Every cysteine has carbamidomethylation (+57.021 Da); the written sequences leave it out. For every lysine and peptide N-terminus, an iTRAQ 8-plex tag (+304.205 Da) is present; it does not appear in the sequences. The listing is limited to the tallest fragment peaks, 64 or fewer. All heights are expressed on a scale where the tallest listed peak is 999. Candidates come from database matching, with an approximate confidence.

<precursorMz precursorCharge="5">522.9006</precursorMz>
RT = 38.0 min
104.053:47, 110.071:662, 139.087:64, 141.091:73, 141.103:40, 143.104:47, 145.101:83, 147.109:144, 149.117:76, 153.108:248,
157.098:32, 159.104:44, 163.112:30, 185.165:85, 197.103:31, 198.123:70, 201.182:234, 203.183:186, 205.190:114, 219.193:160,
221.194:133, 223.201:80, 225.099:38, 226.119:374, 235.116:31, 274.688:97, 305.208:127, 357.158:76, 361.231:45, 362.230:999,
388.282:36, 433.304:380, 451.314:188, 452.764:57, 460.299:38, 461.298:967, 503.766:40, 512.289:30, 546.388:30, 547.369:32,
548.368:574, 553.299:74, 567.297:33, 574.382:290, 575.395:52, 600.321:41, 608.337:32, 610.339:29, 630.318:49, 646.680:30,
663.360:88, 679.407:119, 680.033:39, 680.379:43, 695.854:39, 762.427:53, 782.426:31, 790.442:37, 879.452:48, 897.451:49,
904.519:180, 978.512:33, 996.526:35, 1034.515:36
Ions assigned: y1 +K (451.314) | y2 +P (548.368) | y2++ (274.688) | y3 +M (679.407) | y5 +PQ (904.519) | y5++ (452.764) | y9++ (695.854) | y10+++ +K (608.337) | y11+++ +D (646.680) | b1 +G (362.230) | b2 +V (461.298) | b3 +I (574.382) | y4-NH3 (790.442) | a2 (433.304) | a3 (546.388) | internal SH-CO (197.103) | internal PQ-CO (198.123) | internal SH (225.099) | internal PQ (226.119) | internal HP (235.116) | internal PQM (357.158) | internal DKD (663.360) | internal VDKD (762.427) | internal KDFS (782.426) | immonium M (104.053) | immonium H (110.071) | cleaved tag (305.208)
What it could be:
- GVIVDKDFSHPQMPK: confident, 99%
Mods: only the fixed ones
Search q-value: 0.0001
Protein: T-complex protein 1 subunit epsilon (CCT5, A0A452F3U3)
Measured neutral mass: 2609.467 Da
Residues whose order the peaks leave open: D7-H10, P11-Q12

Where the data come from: Sample species: Capra hircus. Conditions of this sample: strain: Anhui white goat; material: ovary; itraq mix: prepubertal and pubertal ovaries. Digestion of the proteins employed trypsin. Instrument of acquisition: Q Exactive HF.